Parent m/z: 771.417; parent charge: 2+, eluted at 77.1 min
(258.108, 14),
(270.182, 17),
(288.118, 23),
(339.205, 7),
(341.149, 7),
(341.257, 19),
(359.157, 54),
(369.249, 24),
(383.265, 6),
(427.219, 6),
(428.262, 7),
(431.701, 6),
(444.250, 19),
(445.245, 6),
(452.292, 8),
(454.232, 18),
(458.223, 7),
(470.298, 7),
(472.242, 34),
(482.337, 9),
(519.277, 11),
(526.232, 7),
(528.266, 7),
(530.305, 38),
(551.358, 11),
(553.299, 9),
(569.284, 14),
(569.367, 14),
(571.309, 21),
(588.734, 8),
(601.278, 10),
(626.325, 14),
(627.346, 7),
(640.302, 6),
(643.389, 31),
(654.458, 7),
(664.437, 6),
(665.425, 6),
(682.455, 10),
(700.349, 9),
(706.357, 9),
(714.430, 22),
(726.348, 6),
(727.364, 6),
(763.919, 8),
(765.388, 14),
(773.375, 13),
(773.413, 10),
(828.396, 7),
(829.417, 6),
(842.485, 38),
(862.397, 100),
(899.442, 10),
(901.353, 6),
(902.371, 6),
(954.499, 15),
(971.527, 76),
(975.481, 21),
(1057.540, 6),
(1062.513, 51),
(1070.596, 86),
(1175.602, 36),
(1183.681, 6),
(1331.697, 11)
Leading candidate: TADAIVEQALNQLR [near certain, 99%]
Molecular formula: C65H112N20O23; Calculated monoisotopic mass: 1540.8209 Da; Explained intensity: 46%; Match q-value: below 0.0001; Observed mass: 1540.819 Da; Order not shown by the fragments: T1-D3, N11-R14
Fragment matches:
(258.108, 14) = internal EQ,
(270.182, 17) = unassigned,
(288.118, 23) = b3,
(339.205, 7) = unassigned,
(341.149, 7) = b4-H2O,
(341.257, 19) = unassigned,
(359.157, 54) = b4,
(369.249, 24) = unassigned,
(383.265, 6) = unassigned,
(427.219, 6) = unassigned,
(428.262, 7) = unassigned,
(431.701, 6) = unassigned,
(444.250, 19) = unassigned,
(445.245, 6) = unassigned,
(452.292, 8) = unassigned,
(454.232, 18) = b5-H2O,
(458.223, 7) = unassigned,
(470.298, 7) = unassigned,
(472.242, 34) = b5,
(482.337, 9) = unassigned,
(519.277, 11) = unassigned,
(526.232, 7) = unassigned,
(528.266, 7) = unassigned,
(530.305, 38) = y4,
(551.358, 11) = unassigned,
(553.299, 9) = b6-H2O,
(569.284, 14) = unassigned,
(569.367, 14) = unassigned,
(571.309, 21) = b6,
(588.734, 8) = unassigned,
(601.278, 10) = unassigned,
(626.325, 14) = unassigned,
(627.346, 7) = unassigned,
(640.302, 6) = unassigned,
(643.389, 31) = y5,
(654.458, 7) = unassigned,
(664.437, 6) = unassigned,
(665.425, 6) = unassigned,
(682.455, 10) = unassigned,
(700.349, 9) = b7,
(706.357, 9) = unassigned,
(714.430, 22) = y6,
(726.348, 6) = unassigned,
(727.364, 6) = unassigned,
(763.919, 8) = unassigned,
(765.388, 14) = unassigned,
(773.375, 13) = unassigned,
(773.413, 10) = unassigned,
(828.396, 7) = unassigned,
(829.417, 6) = unassigned,
(842.485, 38) = y7,
(862.397, 100) = unassigned,
(899.442, 10) = b9,
(901.353, 6) = unassigned,
(902.371, 6) = unassigned,
(954.499, 15) = y8-NH3,
(971.527, 76) = y8,
(975.481, 21) = unassigned,
(1057.540, 6) = unassigned,
(1062.513, 51) = unassigned,
(1070.596, 86) = y9,
(1175.602, 36) = unassigned,
(1183.681, 6) = y10,
(1331.697, 11) = unassigned

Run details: Sample species: Adineta vaga. Sample conditions: material: whole animal soluble protein extract. Proteolytic enzyme: trypsin. The measurements were made on timsTOF Pro.